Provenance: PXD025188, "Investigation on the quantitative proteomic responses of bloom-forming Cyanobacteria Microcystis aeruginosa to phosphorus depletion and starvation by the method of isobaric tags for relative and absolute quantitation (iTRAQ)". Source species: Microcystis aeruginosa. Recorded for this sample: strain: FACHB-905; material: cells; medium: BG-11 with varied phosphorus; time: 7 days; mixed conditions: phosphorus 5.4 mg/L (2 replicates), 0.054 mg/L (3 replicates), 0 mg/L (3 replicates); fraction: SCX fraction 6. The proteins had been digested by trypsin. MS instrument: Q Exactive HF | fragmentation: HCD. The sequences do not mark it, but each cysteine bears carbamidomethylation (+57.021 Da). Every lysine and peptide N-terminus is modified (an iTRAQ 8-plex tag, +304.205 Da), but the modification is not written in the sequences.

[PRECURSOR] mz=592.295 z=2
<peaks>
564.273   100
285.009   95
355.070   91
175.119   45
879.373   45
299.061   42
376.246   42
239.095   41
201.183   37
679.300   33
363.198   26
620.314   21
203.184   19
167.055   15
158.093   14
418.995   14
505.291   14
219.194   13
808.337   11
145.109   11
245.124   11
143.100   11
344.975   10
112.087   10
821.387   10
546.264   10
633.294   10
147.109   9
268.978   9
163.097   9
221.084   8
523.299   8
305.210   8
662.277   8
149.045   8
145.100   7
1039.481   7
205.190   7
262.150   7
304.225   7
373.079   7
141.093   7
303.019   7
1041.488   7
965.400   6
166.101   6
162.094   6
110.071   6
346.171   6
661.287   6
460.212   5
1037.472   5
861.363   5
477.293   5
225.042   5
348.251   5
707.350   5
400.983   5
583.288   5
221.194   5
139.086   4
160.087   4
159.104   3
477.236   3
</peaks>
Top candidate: AEN(deam)SNTSR
Certainty: 0.99
Explained intensity: 40% | Bond coverage: 7 of 7 | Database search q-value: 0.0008 | Taxon: Microcystis aeruginosa | Measured neutral mass: 1182.575 Da | Order not shown by the fragments: none
Annotation:
175.12 y1
262.15 y2
363.20 y3
477.24 y4
564.27 y5
679.30 y6
808.34 y7
376.25 b1
505.29 b2
620.31 b3
707.35 b4
821.39 b5
158.09 y1-NH3
245.12 y2-NH3
346.17 y3-NH3
460.21 y4-NH3
546.26 y5-H2O
661.29 y6-H2O
662.28 y6-NH3
348.25 a1
477.29 a2
583.29 prec-H2O^2
112.09 imm R-NH3
305.21 intact tag